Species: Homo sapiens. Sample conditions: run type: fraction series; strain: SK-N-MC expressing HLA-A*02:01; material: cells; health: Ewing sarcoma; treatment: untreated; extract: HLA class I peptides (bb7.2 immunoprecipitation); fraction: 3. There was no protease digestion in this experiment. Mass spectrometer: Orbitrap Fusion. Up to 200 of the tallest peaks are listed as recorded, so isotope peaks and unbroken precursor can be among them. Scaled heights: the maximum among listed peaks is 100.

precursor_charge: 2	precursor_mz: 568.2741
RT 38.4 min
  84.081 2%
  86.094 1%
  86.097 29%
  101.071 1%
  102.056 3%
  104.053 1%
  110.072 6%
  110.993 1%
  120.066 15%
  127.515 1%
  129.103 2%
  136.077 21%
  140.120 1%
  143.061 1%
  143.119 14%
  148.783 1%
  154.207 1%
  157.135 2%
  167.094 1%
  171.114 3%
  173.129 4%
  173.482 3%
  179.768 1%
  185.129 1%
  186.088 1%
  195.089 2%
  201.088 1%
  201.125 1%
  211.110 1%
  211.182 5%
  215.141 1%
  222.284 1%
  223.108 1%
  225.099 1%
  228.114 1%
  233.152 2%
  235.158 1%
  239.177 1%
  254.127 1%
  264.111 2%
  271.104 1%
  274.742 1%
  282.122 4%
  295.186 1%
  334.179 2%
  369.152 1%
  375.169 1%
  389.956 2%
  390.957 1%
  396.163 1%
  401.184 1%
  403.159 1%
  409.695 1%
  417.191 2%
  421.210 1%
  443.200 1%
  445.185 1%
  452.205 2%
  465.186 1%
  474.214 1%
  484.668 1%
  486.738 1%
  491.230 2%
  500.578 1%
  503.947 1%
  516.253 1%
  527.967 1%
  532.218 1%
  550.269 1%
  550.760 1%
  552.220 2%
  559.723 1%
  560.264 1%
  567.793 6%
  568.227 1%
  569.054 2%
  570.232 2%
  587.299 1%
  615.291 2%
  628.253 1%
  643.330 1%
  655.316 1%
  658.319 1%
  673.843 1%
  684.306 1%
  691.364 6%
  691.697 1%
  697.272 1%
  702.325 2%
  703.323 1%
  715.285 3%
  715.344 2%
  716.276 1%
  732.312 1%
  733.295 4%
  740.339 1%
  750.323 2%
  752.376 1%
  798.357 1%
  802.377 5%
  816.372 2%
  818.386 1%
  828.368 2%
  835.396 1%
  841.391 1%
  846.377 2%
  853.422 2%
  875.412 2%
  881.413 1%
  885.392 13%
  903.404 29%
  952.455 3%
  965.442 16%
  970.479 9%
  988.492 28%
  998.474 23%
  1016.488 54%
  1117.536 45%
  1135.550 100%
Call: GLYSGHSNSLT
Match probability: 0.99
Elemental formula: C48H74N14O18 | Calculated mass: 1134.5306 Da | Precursor mass error: +2.7 ppm | Intensity explained: 72% | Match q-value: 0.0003 | Precursor neutral mass: 1134.534 Da | Order taken from the database: G1-L2
Peak annotations: 1135.55 (parent), 1016.49 (b10), 903.40 (b9), 86.10 (immonium L/I), 988.49 (a10), 998.47 (b10-H2O), 136.08 (immonium Y), 965.44 (y9), 120.07 (y1), 143.12 (a2), 885.39 (b9-H2O), 110.07 (immonium H), 802.38 (y8), 173.13 (internal SL-CO), 282.12 (internal SGH), 102.06 (y1-H2O), 171.11 (b2), 233.15 (y2), 452.21 (b9 2+), 715.34 (y7), 702.33 (b7), 334.18 (b3), 816.37 (b8), 875.41 (a9), 615.29 (b6), 195.09 (internal GH), 264.11 (internal SGH-H2O), 201.13 (internal SL), 474.21 (y9-H2O 2+), 587.30 (a6), 443.20 (b9-H2O 2+), 421.21 (b4), 445.19 (internal YSGH), 798.36 (b8-H2O), 369.15 (internal SGHS), 215.14 (y2-H2O), 225.10 (internal HS), 658.32 (y6), 167.09 (internal GH-CO), 703.32 (b7 iso1)